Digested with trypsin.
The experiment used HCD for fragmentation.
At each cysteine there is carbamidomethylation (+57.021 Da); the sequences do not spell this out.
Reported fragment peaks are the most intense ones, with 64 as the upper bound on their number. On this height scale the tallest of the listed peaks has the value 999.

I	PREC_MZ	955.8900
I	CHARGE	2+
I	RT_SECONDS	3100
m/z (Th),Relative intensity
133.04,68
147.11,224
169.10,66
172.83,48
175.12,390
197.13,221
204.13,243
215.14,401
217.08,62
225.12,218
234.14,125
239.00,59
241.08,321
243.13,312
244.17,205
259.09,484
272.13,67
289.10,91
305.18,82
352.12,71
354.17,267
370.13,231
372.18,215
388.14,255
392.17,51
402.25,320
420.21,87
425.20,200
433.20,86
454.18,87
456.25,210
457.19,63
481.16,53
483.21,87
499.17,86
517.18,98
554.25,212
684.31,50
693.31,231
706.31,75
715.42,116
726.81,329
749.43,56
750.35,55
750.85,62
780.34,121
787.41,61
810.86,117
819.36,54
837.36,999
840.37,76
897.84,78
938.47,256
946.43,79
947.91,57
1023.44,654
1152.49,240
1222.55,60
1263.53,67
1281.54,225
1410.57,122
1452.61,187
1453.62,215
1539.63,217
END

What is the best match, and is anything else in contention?
ELEEEEEWGSGSEDASK
Confidence in the match: 0.99
Next best: none found

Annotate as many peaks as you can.
147.11 [y1], 215.14 [a2], 217.08 [int(SE)], 225.12 [b2-H2O], 234.14 [y2], 241.08 [int(EE-H2O)], 243.13 [b2], 259.09 [int(EE)], 305.18 [y3], 354.17 [b3-H2O], 370.13 [int(EEE-H2O)], 372.18 [b3], 388.14 [int(EEE)], 420.21 [y4], 483.21 [b4-H2O], 517.18 [int(EEEE)], 693.31 [y7], 780.34 [y8], 819.36 [y9-H2O], 837.36 [y9], 1023.44 [y10], 1152.49 [y11], 1263.53 [y12-H2O], 1281.54 [y12], 1410.57 [y13], 1539.63 [y14]

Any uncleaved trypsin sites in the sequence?
None were missed.